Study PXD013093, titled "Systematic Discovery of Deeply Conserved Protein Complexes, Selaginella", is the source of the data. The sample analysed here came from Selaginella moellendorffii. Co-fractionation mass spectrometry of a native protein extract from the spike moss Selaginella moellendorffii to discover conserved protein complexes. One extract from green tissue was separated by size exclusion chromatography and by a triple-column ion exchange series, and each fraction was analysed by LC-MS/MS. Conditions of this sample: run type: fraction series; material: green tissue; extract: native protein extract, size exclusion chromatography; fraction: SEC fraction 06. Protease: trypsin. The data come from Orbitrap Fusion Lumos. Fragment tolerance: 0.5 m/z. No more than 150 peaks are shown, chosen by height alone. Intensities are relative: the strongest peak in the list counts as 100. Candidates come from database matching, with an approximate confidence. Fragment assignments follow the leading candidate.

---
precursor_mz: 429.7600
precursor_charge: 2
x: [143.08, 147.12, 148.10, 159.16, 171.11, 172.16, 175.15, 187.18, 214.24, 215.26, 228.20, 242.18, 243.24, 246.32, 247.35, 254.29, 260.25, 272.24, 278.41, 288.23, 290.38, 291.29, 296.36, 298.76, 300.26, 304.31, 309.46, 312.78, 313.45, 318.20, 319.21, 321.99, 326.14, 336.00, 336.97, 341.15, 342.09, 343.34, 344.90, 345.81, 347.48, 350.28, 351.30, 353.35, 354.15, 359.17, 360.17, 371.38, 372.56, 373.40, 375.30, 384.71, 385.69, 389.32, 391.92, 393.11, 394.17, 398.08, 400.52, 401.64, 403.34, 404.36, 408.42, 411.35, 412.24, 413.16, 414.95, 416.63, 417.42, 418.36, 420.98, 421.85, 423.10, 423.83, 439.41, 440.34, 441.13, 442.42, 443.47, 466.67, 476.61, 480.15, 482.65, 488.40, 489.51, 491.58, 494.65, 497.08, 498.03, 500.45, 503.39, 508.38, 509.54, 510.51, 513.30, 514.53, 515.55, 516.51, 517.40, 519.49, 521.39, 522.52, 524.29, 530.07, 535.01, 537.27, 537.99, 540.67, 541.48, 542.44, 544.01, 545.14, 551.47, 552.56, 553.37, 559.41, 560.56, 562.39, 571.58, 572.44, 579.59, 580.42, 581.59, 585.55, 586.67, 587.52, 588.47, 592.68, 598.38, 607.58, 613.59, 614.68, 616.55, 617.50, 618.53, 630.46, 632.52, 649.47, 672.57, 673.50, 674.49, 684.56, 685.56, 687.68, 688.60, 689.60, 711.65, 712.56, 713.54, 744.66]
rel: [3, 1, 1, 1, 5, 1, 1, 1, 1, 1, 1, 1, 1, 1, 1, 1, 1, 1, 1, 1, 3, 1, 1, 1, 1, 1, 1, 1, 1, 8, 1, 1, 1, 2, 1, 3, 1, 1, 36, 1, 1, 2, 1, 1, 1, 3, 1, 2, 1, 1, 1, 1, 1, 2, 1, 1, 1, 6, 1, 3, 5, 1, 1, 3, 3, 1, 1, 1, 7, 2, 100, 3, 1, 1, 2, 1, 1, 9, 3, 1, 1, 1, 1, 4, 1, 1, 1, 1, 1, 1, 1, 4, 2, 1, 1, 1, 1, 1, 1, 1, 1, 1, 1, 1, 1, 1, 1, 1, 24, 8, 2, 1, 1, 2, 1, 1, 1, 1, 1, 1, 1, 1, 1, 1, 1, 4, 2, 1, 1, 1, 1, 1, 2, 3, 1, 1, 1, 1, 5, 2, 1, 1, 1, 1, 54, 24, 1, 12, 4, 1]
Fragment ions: 442.42 y4; 541.48 y5 +V; 688.60 y6 +M[Oxidation]; 344.90 y6^2+; 171.11 b2 +GL; 318.20 b3 +M[Oxidation]; 417.42 b4 +V; 712.56 b7 +PVV; 143.08 a2; 290.38 a3; 420.98 precursor-H2O^2+; 418.36 b4 isotope; 443.47 y4 isotope; 542.44 y5 isotope; 689.60 y6 isotope; 713.54 b7 isotope
First choice: GLM[Oxidation]VPVVK (confident)
Chemical formula: C39H71N9O10S | Calculated mass: 857.5045 Da | Matched intensity: 68% | From protein: Acetyltransferase component of pyruvate dehydrogenase complex (SELMODRAFT_121442, D8RIN1) | Position in protein: 318-325 | Protein's organism: Selaginella moellendorffii | Neutral mass: 857.505 Da | Stretches of unproven order: G1-L2, P5-V7